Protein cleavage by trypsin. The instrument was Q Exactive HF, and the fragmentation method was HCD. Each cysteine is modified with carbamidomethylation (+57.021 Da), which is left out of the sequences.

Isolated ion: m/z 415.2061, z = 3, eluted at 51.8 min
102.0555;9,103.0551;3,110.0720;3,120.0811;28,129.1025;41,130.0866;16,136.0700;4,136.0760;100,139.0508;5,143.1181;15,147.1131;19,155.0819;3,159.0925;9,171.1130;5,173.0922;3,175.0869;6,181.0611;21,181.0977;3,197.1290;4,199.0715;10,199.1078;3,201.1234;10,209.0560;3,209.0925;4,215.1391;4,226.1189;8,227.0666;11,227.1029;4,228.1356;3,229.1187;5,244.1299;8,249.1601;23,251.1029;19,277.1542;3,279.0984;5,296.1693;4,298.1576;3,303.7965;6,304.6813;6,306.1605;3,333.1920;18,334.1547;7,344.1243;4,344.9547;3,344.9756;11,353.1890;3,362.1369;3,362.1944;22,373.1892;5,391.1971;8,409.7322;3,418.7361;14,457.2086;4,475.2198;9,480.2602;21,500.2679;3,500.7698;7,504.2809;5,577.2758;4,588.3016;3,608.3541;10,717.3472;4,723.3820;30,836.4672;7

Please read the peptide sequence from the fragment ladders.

The neutral mass is 1242.596 Da for the 3+ precursor at m/z 415.2061.

Take water plus a proton (19.018) as the start and read the y series from the C-terminus:
y1 147.1131: +128.0953 = K
y2 333.1920: +186.0789 = W
y3 480.2602: +147.0682 = F
y4 608.3541: +128.0939 = K
y5 723.3820: +115.0279 = D
y6 836.4672: +113.0852 = L/I
Going from the last y ion to the whole peptide (MH+): 407.14 = a gap, left open

Result: [407.14]LDKFWK, incomplete where a mass is shown. Leu and Ile weigh the same, so both are written L.

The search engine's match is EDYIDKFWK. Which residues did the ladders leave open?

EDY weighs 407.133, for the gap of 407.14.
Total: 1242.592 Da calculated, 1242.596 Da from the precursor.

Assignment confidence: high
Identified fragments:
a1: 102.0555
imm(F): 120.0811
y1-H2O: 129.1025
y1-NH3: 130.0866
imm(Y): 136.0760
y1: 147.1131
imm(W): 159.0925
internal ID-CO: 201.1234
b2-H2O: 227.0666
internal ID: 229.1187
internal DK: 244.1299
internal YI-CO: 249.1601
internal DY-CO: 251.1029
internal YI: 277.1542
internal DY: 279.0984
y4-NH3++: 296.1693
y4++: 304.6813
internal FW-CO: 306.1605
y2: 333.1920
internal FW: 334.1547
y5-H2O++: 353.1890
y5++: 362.1944
internal DKF: 391.1971
y6-H2O++: 409.7322
y6++: 418.7361
y3: 480.2602
y7++: 500.2679
internal IDKF: 504.2809
internal DKFW: 577.2758
y4: 608.3541
y5: 723.3820
y6: 836.4672